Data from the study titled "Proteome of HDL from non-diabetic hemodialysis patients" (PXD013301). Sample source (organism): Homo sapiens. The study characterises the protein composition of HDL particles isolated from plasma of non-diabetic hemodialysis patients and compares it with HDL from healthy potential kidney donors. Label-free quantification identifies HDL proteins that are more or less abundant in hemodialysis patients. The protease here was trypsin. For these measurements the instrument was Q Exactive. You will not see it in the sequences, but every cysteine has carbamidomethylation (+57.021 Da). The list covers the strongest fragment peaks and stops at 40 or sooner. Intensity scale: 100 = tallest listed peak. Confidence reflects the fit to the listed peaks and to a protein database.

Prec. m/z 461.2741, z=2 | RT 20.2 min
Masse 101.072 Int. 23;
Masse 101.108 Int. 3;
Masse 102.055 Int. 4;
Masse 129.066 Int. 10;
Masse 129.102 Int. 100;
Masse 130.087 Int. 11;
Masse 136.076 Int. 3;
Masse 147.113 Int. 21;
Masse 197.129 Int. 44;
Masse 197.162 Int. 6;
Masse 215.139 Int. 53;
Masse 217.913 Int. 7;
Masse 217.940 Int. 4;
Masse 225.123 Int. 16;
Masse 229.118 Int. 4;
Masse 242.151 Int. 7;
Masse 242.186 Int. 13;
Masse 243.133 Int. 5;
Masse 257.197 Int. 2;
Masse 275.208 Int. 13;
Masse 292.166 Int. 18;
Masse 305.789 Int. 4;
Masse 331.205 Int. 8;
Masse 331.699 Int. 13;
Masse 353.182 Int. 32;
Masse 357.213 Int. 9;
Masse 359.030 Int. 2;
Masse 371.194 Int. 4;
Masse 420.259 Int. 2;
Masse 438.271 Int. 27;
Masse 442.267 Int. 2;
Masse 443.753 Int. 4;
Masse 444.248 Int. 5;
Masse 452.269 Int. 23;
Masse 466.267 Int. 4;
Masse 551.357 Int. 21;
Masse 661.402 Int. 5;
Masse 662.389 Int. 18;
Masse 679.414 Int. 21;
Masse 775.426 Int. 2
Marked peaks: y1-H2O at 129.102; a2 at 215.139; b3-H2O at 353.182; y3 at 438.271; parent-H2O²⁺ at 452.269; imm. Q at 101.072; y1 at 147.113; y5 at 679.414; y4 at 551.357; y5-NH3 at 662.389; internal YK at 292.166; b2-H2O at 225.123; y2 at 275.208; y5-NH3²⁺ at 331.699; y1-NH3 at 130.087; internal IQ at 242.151; b2 at 243.133; b3 at 371.194; b4-H2O at 466.267; a1 at 102.055; imm. Y at 136.076; imm. K at 101.108; y3-H2O at 420.259; b6 at 775.426; y2-H2O at 257.197
Leading candidate: EIQIYKK
Probability correct: 85%
Chemical formula: C43H72N10O12 | Monoisotopic mass: 920.5331 Da | Mass error: +0.6 ppm | Matched intensity: 78% | Residues whose order the peaks leave open: E1-I2